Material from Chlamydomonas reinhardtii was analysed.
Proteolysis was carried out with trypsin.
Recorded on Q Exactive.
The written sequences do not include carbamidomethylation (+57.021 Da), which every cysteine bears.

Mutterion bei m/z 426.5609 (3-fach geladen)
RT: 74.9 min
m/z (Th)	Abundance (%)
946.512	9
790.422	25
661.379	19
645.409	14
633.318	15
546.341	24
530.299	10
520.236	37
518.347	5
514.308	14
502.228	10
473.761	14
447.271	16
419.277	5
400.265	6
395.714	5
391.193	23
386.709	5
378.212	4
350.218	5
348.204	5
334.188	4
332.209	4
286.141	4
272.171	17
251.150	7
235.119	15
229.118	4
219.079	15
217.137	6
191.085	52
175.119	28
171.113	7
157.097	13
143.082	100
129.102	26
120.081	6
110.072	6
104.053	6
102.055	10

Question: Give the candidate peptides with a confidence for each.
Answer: SMLGVEFNKPR (firm)

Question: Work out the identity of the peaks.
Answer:
* 175.119 = y1
* 272.171 = y2
* 400.265 = y3
* 514.308 = y4
* 661.379 = y5
* 790.422 = y6
* 395.714 = y6++
* 946.512 = y8
* 473.761 = y8++
* 530.299 = y9++
* 219.079 = b2
* 386.709 = y6-H2O++
* 191.085 = a2
* 286.141 = int GVE
* 102.055 = immonium E
* 104.053 = immonium M
* 120.081 = immonium F
Looks chimeric with: VPHLVVIETDR, 3+, precursor 426.58. Ions: b3 334.188, y3 391.193, b4 447.271, y4 520.236, b5 546.341, y5 633.318, b6 645.409